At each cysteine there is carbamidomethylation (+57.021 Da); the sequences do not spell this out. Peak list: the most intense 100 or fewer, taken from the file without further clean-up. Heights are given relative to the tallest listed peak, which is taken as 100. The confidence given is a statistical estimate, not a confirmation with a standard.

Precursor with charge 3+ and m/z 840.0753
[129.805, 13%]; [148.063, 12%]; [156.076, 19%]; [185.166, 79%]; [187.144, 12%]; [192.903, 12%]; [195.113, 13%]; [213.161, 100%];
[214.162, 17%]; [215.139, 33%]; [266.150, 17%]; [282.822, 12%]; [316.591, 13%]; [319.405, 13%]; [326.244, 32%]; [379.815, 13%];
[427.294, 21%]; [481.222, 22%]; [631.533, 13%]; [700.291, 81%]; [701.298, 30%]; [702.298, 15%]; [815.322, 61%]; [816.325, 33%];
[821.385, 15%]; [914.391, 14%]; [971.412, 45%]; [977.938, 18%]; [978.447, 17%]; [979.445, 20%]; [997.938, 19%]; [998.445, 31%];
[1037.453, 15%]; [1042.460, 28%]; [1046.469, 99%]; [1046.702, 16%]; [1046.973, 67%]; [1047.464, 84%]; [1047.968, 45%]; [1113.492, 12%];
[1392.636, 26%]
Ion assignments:
y1 +H: 156.076
y7: 700.291
y8 +D: 815.322
y9 +V: 914.391
y10 +G: 971.412
y11 +A: 1042.460
y12 +A: 1113.492
y23 2+: 997.938
y24 2+ +P: 1046.469
b2 +LV: 213.161
b3 +L: 326.244
b4 +T: 427.294
y24-H2O 2+: 1037.453
a2: 185.166
internal LT-CO: 187.144
internal PP: 195.113
internal LT: 215.139
internal PPA: 266.150
b2 isotope: 214.162
y7 isotope: 701.298
y7 2nd isotope: 702.298
y8 isotope: 816.325
y23 2+ isotope: 998.445
y24 2+ isotope: 1046.973
Interpretation: LVLTPPAGAGPSGETGAAGVDGGCGGRH (prob. 90%)
Modified residues: only the fixed ones
Molecular formula: C104H168N34O37S
Theoretical neutral mass: 2517.2030 Da
Cleavages seen: 11 of 27
Protein: Hormone-sensitive lipase (LIPE, Q05469)
Residues: 1049-1076
Neutral mass: 2517.204 Da
Order not fixed by the main ion series: L1-V2, P6-G16, G22-R27

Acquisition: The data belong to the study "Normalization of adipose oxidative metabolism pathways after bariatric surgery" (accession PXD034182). Organism(s): Homo sapiens. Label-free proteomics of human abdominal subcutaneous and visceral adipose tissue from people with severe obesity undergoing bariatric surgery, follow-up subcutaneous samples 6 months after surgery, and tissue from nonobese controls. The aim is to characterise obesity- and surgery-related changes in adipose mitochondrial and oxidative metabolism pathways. Conditions of this sample: material: subcutaneous abdominal adipose tissue; clinical group: morbid obesity; time: baseline (at surgery). The peptides result from digestion with trypsin. Mass spectrometer: Q Exactive HF. Fragmentation method: HCD.